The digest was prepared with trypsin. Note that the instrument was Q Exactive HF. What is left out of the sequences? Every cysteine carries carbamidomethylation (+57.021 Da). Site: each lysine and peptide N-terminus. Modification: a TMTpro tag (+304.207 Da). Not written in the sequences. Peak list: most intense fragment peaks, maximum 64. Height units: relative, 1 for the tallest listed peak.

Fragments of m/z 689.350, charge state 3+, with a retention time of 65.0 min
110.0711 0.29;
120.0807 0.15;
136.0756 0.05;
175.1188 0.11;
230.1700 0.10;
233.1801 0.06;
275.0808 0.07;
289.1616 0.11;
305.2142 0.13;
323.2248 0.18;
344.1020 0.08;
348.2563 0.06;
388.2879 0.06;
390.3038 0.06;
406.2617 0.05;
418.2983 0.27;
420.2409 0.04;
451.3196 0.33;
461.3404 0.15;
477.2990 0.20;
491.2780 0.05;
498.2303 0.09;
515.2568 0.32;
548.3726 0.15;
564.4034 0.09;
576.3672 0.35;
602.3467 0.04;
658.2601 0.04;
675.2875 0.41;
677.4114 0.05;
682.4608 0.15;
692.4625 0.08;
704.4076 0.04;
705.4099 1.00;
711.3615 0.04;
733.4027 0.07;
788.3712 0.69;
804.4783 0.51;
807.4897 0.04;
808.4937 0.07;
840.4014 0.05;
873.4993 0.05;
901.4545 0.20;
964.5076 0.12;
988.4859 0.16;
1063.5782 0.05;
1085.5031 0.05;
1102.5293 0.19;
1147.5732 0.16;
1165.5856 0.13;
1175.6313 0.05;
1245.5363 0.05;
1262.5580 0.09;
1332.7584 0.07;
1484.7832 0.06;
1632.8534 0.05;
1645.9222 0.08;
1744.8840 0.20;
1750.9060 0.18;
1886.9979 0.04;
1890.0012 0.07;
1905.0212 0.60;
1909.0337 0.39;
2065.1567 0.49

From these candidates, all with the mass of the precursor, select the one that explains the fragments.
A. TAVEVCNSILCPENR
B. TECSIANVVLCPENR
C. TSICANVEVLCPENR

A, that is, TAVEVCNSILCPENR.

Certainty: near certain
Peak labels:
  175.1188 y1
  275.0808 internal CN
  289.1616 y2
  305.2142 tag ion
  406.2617 b1
  477.2990 b2
  498.2303 y4-NH3
  515.2568 y4
  548.3726 a3
  576.3672 b3
  658.2601 y5-NH3
  675.2875 y5
  677.4114 a4
  705.4099 b4
  788.3712 y6
  804.4783 b5
  901.4545 y7
  964.5076 b6
  988.4859 y8
  1085.5031 y9-NH3
  1102.5293 y9
  1147.5732 b8-H2O
  1165.5856 b8
  1245.5363 y10-NH3
  1262.5580 y10
Probable second peptide in the scan: DALELRPAEWEK (3+), giving y1 451.3196, b2 491.2780, b4 733.4027, y6 1063.5782, y8 1332.7584, y11 1645.9222